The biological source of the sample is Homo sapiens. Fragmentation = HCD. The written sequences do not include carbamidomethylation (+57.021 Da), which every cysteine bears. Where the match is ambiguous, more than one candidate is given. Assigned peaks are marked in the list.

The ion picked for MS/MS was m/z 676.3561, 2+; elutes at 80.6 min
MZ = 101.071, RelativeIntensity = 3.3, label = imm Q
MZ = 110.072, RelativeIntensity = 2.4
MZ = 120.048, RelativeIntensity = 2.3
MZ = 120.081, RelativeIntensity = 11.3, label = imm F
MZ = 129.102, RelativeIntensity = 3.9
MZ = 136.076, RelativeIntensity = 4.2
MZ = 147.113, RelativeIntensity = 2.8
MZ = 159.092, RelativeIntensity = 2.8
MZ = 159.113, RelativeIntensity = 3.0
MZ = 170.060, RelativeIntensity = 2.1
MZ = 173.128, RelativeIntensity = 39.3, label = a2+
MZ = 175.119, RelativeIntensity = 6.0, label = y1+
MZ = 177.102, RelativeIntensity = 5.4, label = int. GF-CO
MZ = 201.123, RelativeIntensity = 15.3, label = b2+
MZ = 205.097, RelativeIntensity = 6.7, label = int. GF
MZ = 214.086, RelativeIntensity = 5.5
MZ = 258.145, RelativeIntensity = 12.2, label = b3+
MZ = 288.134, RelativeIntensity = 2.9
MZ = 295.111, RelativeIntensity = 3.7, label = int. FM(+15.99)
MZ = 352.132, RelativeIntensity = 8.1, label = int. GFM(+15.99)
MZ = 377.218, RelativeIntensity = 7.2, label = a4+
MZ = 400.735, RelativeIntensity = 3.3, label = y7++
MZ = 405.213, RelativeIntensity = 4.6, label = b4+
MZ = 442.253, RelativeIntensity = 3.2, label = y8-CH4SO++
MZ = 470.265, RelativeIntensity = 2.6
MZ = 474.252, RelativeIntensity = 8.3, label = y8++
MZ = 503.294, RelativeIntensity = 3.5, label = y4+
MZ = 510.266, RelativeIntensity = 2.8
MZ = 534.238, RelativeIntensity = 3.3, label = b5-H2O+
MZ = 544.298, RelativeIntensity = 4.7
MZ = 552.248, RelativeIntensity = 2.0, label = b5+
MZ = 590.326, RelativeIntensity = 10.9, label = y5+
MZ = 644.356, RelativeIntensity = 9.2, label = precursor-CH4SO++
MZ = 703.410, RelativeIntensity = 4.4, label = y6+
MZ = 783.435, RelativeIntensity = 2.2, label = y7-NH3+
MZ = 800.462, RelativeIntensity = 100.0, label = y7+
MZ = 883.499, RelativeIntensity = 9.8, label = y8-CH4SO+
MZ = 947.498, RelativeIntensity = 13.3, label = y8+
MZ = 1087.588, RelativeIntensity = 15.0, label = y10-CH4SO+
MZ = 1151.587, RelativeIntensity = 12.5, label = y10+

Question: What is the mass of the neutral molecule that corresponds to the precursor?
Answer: 1350.698 Da, the result of (m/z minus 1.00728) times 2.

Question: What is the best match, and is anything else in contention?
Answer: TVGFM(+15.99)PLSTQVR
Confidence: very strong, 99%
Alternatives: none in contention

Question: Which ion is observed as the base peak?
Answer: The peak at m/z 800.462 is y7+: the last 7 residues (PLSTQVR), charge 1+.

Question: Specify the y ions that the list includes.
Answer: y1, y4, y5, y6, y7, y8 and y10.

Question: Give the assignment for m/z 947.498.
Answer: The ion at m/z 947.498 is y8+, corresponding to the last 8 residues (MPLSTQVR), charge 1+.

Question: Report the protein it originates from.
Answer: Heparin cofactor 2 (SERPIND1, P05546), residues 457 to 468.